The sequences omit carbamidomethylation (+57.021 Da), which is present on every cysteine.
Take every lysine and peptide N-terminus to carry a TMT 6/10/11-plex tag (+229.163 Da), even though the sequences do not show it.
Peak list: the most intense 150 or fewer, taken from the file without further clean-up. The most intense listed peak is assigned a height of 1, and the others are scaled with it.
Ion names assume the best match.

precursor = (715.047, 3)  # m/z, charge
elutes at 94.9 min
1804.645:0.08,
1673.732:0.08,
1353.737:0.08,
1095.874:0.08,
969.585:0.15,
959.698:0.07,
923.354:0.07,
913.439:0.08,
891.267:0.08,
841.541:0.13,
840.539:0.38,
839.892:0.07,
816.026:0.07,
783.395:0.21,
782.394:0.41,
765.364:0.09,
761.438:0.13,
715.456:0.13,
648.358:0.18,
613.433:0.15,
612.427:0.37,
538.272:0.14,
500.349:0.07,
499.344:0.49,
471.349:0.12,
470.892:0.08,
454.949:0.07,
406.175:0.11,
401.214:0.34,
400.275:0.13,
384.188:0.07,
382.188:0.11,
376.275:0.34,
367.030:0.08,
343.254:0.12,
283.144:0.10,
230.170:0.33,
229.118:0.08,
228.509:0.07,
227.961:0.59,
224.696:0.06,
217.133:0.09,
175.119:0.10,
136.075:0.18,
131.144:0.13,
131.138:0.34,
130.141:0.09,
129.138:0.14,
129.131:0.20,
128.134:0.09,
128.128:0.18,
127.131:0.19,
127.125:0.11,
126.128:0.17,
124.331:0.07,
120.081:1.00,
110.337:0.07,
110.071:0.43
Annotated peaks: 175.119 is y1 +R | 401.214 is y3 +PE | 538.272 is y4 +H | 782.394 is y6 +PF | 913.439 is y7 +M | 343.254 is b1 +L | 400.275 is b2 +G | 499.344 is b3 +V | 612.427 is b4 +L | 840.539 is b6 +ID | 969.585 is b7 +E | 384.188 is y3-NH3 | 765.364 is y6-NH3 | 471.349 is a3 | 229.118 is ID internal | 382.188 is PFH internal | 110.071 is imm H | 120.081 is imm F | 230.170 is cleaved tag | 126.128 is tag reporter | 127.125 is tag reporter | 127.131 is tag reporter | 128.128 is tag reporter | 128.134 is tag reporter | 129.131 is tag reporter | 129.138 is tag reporter | 130.141 is tag reporter | 131.138 is tag reporter | 131.144 is tag reporter | 500.349 is b3 iso1 | 613.433 is b4 iso1 | 783.395 is y6 iso1 | 841.541 is b6 iso1
Leading candidate: LGVLIDEFNMPFHPER
Certainty: firm, 99%
Close rivals: none found
Modified residues: only the fixed ones | Chemical formula: C96[13C]4H152N23[15N]O26S | Bonds covered: 11 of 15 | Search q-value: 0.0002 | Stretches of unproven order: I5-D6, F8-N9, P11-F12, P14-E15

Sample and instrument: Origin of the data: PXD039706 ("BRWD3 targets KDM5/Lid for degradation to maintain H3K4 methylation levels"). The biological source of the sample is Drosophila melanogaster. Sample details: material: embryos; time: 18-24 h after egg laying; extract: anti-HA immunoprecipitation; mixed conditions: BRWD3-HA IP and Oregon-R control IP, 3 replicates each. Protein digestion was performed with trypsin. Instrument and fragmentation method: Orbitrap Fusion, HCD.